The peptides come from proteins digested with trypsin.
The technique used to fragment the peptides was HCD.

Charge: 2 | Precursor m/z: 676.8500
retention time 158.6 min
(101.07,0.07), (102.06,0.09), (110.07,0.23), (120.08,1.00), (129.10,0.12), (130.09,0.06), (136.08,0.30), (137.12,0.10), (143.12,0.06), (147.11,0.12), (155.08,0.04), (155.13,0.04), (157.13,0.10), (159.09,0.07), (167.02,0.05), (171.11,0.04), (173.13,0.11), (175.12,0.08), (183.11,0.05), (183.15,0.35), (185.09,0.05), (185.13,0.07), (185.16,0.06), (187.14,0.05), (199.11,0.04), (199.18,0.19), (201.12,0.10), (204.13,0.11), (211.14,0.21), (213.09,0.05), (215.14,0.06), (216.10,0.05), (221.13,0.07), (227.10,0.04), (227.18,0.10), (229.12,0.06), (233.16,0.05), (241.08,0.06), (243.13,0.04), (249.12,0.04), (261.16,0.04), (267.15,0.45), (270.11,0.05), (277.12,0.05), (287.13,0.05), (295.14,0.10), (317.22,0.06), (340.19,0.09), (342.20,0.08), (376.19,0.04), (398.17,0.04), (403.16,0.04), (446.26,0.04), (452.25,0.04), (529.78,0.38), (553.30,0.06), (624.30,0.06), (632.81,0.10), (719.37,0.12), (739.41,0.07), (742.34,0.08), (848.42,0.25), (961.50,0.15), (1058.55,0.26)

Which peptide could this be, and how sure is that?
FFPLESWQ(deam)IGK (confidence 0.99)

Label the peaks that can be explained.
Imm-E 102.06, Imm-F 120.08, y1-H2O 129.10, y1-NH3 130.09, int. IG-CO 143.12, y1 147.11, Imm-W 159.09, int. IG 171.11, int. PL-CO 183.15, y2 204.13, int. PL 211.14, int. LE-CO 215.14, int. LE 243.13, a2 267.15, b2 295.14, y3 317.22, int. PLE 340.19, int. ESW 403.16, y4 446.26, y9 2+ 529.78, y6 719.37, int. PLESWQ(deam) 742.34, y7 848.42, y8 961.50, y9 1058.55

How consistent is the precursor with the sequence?
The theoretical value, m/z 676.8479, yields a relative error of +3.1 ppm.

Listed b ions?
b2.

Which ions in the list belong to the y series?
y1, y2, y3, y4, y6, y7, y8 and y9.

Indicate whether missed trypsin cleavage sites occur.
No missed sites.